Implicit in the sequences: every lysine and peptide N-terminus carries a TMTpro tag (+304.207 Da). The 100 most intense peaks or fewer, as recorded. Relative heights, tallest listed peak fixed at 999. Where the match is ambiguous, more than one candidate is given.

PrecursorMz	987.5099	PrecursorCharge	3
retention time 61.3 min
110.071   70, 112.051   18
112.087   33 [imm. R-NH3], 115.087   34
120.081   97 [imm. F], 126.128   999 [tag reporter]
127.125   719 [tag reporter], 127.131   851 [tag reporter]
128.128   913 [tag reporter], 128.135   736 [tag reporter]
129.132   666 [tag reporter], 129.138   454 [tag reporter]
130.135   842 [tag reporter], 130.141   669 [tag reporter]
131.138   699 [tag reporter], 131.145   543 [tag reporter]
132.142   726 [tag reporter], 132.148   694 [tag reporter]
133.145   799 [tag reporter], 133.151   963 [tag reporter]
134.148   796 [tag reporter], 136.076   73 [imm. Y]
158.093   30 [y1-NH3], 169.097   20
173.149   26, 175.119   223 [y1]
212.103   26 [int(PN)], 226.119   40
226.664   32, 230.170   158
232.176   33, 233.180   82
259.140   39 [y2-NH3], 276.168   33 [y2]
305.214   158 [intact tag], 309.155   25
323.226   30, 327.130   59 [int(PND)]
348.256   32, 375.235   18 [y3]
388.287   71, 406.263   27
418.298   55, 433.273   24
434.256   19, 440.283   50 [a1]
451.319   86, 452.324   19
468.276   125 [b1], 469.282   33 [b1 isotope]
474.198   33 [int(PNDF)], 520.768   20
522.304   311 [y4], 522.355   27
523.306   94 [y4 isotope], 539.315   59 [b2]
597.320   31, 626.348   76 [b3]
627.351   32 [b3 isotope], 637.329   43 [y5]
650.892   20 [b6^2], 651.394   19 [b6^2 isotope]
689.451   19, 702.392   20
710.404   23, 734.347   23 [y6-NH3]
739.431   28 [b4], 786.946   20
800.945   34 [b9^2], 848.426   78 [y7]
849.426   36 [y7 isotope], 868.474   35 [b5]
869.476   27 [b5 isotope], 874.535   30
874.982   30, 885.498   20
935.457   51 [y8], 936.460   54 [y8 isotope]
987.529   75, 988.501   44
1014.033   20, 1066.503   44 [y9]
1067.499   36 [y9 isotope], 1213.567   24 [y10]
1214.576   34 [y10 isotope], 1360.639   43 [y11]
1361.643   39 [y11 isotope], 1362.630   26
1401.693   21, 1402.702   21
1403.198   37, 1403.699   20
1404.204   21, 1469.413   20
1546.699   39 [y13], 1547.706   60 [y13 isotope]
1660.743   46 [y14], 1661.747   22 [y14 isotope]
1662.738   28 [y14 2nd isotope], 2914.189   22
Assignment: YASIEKNGEFFMSPNDFVTR (prob. 99%)
Formula: C122[13C]14H204N28[15N]4O39S; Error: +1.5 ppm; Intensity explained: 91%; Bond coverage: 17 of 19; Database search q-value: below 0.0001; Protein: Electrogenic aspartate/glutamate antiporter SLC25A13, mitochondrial (SLC25A13, Q9UJS0); Species: Homo sapiens; Observed mass: 2959.508 Da; Stretches of unproven order: G8-E9, P14-N15

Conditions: The material is from Homo sapiens. Sample details: strain: LNCaP; material: nuclear lysate. Protein digestion was performed with trypsin. Instrument: Orbitrap Exploris 480, HCD.